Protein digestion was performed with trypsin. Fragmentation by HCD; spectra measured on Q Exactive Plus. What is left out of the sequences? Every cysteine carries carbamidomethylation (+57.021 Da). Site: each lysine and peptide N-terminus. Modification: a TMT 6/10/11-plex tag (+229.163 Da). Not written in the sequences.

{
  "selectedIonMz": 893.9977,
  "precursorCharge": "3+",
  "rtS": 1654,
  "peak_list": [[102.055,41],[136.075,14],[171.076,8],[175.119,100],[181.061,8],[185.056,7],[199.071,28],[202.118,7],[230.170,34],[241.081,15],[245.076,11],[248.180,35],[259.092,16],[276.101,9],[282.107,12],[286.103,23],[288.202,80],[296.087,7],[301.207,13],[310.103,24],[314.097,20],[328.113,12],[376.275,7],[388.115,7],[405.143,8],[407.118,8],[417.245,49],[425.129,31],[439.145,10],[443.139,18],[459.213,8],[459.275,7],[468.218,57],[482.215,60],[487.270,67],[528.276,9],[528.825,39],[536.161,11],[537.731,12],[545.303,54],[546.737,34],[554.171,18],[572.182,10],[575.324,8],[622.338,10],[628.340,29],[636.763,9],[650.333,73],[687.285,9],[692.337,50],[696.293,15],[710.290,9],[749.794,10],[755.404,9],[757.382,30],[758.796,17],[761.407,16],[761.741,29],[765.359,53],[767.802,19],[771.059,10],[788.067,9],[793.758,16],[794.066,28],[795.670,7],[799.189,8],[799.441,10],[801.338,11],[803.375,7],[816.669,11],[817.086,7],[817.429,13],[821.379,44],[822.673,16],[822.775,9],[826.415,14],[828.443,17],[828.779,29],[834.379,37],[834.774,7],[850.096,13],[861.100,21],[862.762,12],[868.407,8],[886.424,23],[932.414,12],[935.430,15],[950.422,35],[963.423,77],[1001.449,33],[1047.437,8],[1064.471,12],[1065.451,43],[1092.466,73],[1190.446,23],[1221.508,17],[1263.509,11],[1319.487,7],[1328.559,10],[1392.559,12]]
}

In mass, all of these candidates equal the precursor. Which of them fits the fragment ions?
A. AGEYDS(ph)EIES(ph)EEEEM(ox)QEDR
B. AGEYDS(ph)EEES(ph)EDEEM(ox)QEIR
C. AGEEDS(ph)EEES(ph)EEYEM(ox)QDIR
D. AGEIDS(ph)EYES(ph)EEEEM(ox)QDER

B, that is, AGEYDS(ph)EEES(ph)EDEEM(ox)QEIR. For the b and y ions, the match counts are 5 for A, 14 for B, 5 for C and 3 for D.

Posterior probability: 99%
Explained peaks: E immonium (102.055), Y immonium (136.075), y1 (175.119), cleaved tag (230.170), int. EE-H2O (241.081), int. ED (245.076), int. EE (259.092), int. M(ox)Q (276.101), y2 (288.202), b1 (301.207), int. EM(ox)Q (405.143), y3 (417.245), a3 (459.275), b3 (487.270), y4-NH3 (528.276), y4 (545.303), a4 (622.338), y5-CH4SO (628.340), b4 (650.333), y5 (692.337), y6-CH4SO (757.382), b5 (765.359), y6-H2O (803.375), y6 (821.379), b6-H3PO4 (834.379), y7-CH4SO (886.424), y7-H2O (932.414), y7 (950.422), b7-H3PO4 (963.423), y8-CH4SO (1001.449), y8-H2O (1047.437), y8 (1065.451), b8-H3PO4 (1092.466), b8 (1190.446), b9-H3PO4 (1221.508), y10-H3PO4 (1263.509), b9 (1319.487), y11-H3PO4 (1392.559)